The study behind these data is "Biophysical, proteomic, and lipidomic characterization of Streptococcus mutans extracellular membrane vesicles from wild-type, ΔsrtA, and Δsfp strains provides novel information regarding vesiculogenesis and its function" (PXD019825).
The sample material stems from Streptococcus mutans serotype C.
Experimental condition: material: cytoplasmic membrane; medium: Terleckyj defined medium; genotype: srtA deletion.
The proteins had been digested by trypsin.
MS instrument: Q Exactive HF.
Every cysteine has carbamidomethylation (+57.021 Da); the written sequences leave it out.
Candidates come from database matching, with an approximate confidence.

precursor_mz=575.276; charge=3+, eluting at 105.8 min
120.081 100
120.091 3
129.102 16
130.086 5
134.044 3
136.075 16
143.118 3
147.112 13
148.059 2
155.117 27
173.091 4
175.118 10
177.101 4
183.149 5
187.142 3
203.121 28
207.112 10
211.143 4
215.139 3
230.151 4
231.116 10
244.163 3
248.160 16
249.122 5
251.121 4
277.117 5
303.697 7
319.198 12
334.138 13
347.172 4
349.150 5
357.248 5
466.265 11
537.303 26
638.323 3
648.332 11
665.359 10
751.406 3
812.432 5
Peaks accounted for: 120.081: imm F, 129.102: y1-H2O, 130.086: y1-NH3, 147.112: y1, 173.091: int(AT), 203.121: a2, 230.151: y2-H2O, 231.116: b2, 248.160: y2, 249.122: int(FE-CO), 277.117: int(FE), 319.198: y3, 334.138: int(FEG), 347.172: int(FQA), 349.150: int(FSN), 466.265: y4, 537.303: y5, 648.332: y6-NH3, 665.359: y6, 812.432: y7
Candidate: VMFEGFSNFQAFATK (0.99)
Mods: none; Molecular formula: C81H114N18O22S; Theoretical neutral mass: 1722.8076 Da; Bonds covered: 8 of 14; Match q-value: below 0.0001; Residues the ladder does not order: V1-M2, F3-N8